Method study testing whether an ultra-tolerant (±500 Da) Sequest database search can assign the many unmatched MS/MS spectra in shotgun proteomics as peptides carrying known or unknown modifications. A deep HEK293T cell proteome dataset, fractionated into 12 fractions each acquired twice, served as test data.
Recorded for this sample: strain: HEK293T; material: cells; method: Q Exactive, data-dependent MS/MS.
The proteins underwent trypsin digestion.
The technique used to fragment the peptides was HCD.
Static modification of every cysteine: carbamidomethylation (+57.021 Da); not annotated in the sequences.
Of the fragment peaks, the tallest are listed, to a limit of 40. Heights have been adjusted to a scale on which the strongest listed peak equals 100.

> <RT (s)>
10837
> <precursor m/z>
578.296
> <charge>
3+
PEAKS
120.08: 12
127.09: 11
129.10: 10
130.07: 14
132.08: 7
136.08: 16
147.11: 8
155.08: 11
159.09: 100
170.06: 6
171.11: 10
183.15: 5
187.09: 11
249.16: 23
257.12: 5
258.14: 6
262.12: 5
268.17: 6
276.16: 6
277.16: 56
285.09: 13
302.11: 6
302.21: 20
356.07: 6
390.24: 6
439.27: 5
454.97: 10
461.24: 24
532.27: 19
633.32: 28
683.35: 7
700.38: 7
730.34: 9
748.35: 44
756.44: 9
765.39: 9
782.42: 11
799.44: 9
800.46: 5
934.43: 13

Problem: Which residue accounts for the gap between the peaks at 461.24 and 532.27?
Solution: That is a gap of 71.03, so it matches alanine (A) (residue mass 71.04).

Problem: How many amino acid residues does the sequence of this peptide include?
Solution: Residue count: 15.

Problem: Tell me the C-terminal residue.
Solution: K (lysine).

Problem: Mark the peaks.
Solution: y1 +K (147.11); y2 +E (276.16); y4 +GQ (461.24); y5 +A (532.27); y6 +T (633.32); y7 +D (748.35); y8 +W (934.43); b4 (439.27); b6 +FN (700.38); b7 +V (799.44); y1-H2O (129.10); y2-H2O (258.14); y7-H2O (730.34); b6-NH3 (683.35); b7-NH3 (782.42); internal AGQ (257.12); internal FN (262.12); internal WD (302.11); F immonium (120.08); W immonium (159.09)

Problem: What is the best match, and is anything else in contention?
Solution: [+43.0058]-GPIKFNVWDTAGQEK (probable, 95%)

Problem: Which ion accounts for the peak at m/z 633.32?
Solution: mz=633.32; ion=y6; description=the last 6 residues (TAGQEK), charge 1+

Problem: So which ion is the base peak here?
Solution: The ion W immonium gives the peak at m/z 159.09; it corresponds to the immonium ion of tryptophan.